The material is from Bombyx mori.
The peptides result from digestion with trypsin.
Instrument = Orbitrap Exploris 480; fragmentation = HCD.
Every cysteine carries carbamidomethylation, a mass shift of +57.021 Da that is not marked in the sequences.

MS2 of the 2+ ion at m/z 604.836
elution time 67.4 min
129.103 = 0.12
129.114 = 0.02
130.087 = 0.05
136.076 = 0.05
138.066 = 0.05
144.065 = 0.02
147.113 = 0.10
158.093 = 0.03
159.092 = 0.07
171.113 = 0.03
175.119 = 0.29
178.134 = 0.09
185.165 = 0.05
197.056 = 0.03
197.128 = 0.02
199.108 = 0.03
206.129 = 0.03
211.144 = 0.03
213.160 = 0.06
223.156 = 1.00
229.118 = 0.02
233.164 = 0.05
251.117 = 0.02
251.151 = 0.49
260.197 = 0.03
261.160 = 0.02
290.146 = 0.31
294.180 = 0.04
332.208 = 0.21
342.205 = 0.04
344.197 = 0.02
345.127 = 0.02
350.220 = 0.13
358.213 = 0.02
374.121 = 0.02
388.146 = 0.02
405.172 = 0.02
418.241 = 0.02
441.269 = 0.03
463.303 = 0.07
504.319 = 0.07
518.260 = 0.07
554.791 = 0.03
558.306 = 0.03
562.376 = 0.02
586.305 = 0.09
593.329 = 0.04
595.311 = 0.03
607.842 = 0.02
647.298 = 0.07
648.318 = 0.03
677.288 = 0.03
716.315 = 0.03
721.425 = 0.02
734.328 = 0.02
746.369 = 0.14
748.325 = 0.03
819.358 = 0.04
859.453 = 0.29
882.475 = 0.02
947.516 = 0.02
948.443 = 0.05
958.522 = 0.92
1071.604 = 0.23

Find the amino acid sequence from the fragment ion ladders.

The neutral mass is 1207.657 Da for the 2+ precursor at m/z 604.836.

Here is the y series, read from the C-terminus and starting from water plus a proton (19.018):
y1 175.119: +156.101 = R
y2 290.146: +115.027 = D
y3 405.172: +115.026 = D
y4 518.260: +113.088 = L/I
y5 647.298: +129.038 = E
y6 746.369: +99.071 = V
y7 859.453: +113.084 = L/I
y8 958.522: +99.069 = V
y9 1071.604: +113.082 = L/I
What remains between the final y ion and the whole peptide (MH+)? 137.06 = H

Series: b; read from: N-terminus; start: a proton (1.007):
b2 251.151: +250.144 = possibly H + L/I
b3 350.220: +99.069 = V
b4 463.303: +113.083 = L/I
b5 562.376: +99.073 = V

HIVLVEIDDR matches; calculated mass 1207.656 Da. The mass differences alone cannot distinguish L from I.

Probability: 99%
Ion assignments: 129.114 = immonium R, 158.093 = y1-NH3, 175.119 = y1, 185.165 = int IV-CO, 213.160 = int IV, 223.156 = a2, 229.118 = int VE, 251.151 = b2, 290.146 = y2, 332.208 = b3-H2O, 342.205 = int LVE, 350.220 = b3, 388.146 = y3-NH3, 405.172 = y3, 441.269 = int VLVE, 463.303 = b4, 518.260 = y4, 562.376 = b5, 647.298 = y5, 746.369 = y6, 859.453 = y7, 958.522 = y8, 1071.604 = y9